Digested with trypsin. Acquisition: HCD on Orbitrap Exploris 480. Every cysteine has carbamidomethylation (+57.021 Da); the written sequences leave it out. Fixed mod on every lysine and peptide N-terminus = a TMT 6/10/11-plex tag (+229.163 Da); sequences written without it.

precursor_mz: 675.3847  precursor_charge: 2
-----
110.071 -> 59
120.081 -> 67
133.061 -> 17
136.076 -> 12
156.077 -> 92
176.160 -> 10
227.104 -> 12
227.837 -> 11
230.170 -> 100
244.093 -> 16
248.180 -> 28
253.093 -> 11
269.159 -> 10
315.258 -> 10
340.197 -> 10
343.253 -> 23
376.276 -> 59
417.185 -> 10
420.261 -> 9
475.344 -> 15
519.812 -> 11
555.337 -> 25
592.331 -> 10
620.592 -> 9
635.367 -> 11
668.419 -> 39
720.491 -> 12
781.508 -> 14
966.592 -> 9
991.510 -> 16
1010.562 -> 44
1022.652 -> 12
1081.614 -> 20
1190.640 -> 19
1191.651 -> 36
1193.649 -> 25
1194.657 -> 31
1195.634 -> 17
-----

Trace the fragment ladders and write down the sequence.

The precursor appears at m/z 675.3847 with charge 2+; its neutral mass is 1348.755 Da.

y ions read from the C-terminal end; the starting point is water plus a proton (19.018):
y1 156.077: +137.059 = H
y2 269.159: +113.082 = L/I
y3 340.197: +71.038 = A
Subtracting the last y ion from MH+: 1009.57 = a gap that this step does not resolve

b series | from N-terminus | start H+ (1.007):
b1 343.253: +342.246 = L/I with the terminal +229.16
b3 555.337: +212.084 = possibly D + P (order not shown)
b4 668.419: +113.082 = L/I
b5 781.508: +113.089 = L/I
b7 1010.562: +229.054 = possibly D + N (order not shown)
b8 1081.614: +71.052 = A
Final b -> MH+ less water: 250.14 = possibly H + L/I (order not shown)

Combined: L[212.084 Da]LL[229.054 Da]ALH. These steps give only the mass of each gap. L is written for L/I.

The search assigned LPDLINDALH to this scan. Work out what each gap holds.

212.084 Da is PD, whose residues add up to 212.080.
229.054 Da is ND, whose residues add up to 229.070.
The whole peptide comes to 1348.755 Da, against 1348.755 measured.

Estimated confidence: 99%
Matched peaks: 110.071 [Imm-H]; 156.077 [y1]; 230.170 [tag ion]; 269.159 [y2]; 315.258 [a1]; 340.197 [y3]; 343.253 [b1]; 555.337 [b3]; 668.419 [b4]; 781.508 [b5]; 1010.562 [b7]; 1081.614 [b8]